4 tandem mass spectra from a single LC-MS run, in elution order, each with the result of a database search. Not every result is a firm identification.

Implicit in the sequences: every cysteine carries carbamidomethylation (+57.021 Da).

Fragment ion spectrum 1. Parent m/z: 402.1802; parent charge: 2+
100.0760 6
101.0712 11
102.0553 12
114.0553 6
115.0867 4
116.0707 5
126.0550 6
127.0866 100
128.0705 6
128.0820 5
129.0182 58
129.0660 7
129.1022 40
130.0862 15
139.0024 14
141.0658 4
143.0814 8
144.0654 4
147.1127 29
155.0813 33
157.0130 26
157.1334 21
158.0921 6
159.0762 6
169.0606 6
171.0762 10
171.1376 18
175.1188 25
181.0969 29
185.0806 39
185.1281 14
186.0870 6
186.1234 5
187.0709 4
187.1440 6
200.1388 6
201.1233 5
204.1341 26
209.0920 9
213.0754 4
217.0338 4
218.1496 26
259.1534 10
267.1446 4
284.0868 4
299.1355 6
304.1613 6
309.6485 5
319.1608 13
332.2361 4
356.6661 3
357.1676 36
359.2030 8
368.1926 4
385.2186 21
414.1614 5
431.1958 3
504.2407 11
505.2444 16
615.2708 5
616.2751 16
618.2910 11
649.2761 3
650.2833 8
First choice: NASDPDGK (confidence 35%)
Observed mass: 802.346 Da
Peak identities:
ion	m/z
y1	147.1127
y2	204.1341
y3	319.1608
b2	186.0870
y1-H2O	129.1022
y1-NH3	130.0862
y2-H2O	186.1234
b2-NH3	169.0606
a2	158.0921

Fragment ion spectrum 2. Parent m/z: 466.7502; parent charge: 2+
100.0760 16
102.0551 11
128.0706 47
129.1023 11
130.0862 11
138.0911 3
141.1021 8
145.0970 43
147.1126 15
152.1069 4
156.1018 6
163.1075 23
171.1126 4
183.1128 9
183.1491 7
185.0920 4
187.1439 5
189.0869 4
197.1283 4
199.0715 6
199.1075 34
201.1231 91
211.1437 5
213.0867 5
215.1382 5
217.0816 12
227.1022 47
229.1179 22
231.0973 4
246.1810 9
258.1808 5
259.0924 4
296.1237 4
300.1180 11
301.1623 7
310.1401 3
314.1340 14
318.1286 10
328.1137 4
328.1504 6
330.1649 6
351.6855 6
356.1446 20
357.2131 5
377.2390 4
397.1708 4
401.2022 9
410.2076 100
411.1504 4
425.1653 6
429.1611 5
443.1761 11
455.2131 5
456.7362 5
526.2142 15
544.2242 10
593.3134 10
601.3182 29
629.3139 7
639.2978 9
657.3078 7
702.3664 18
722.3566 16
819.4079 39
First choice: not identified
Observed mass: 931.486 Da

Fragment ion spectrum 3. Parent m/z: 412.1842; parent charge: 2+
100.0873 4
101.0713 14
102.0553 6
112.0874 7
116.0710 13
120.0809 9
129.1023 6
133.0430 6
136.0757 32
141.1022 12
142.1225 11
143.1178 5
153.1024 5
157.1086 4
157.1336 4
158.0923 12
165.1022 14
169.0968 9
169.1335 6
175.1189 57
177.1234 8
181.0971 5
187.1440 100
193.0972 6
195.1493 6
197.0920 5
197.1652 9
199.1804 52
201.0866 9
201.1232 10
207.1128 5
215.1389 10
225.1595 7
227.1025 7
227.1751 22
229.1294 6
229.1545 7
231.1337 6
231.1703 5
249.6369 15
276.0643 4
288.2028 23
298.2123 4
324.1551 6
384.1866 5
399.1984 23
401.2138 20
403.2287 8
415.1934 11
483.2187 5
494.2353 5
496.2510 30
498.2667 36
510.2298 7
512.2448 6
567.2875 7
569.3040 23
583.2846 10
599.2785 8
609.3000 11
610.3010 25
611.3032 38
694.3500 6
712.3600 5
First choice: no peptide assigned
Observed mass: 822.354 Da

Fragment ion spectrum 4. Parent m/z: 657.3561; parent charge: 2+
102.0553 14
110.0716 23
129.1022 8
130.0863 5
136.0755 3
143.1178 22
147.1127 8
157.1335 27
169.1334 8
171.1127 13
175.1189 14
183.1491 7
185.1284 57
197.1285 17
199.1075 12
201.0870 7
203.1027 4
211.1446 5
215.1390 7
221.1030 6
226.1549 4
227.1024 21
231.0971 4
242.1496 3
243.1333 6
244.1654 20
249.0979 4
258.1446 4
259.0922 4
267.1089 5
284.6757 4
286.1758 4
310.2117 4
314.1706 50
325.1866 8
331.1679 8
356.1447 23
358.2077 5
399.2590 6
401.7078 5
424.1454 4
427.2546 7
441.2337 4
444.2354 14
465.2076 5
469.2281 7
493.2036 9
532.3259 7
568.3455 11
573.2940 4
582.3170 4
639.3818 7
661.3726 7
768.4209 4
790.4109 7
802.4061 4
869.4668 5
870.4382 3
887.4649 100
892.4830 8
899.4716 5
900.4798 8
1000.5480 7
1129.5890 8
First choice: ELALPGELTQSR (confidence 55%)
Observed mass: 1312.698 Da
Peak identities:
ion	m/z
y1	175.1189
y7	790.4109
y8	887.4649
y8++	444.2354
y9	1000.5480
b2	243.1333
b3	314.1706
b4	427.2546
y8-NH3	870.4382
a1	102.0553
a2	215.1390
a3	286.1758
a4	399.2590

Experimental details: Proteins were cut into peptides with trypsin. Acquisition instrument: Q Exactive.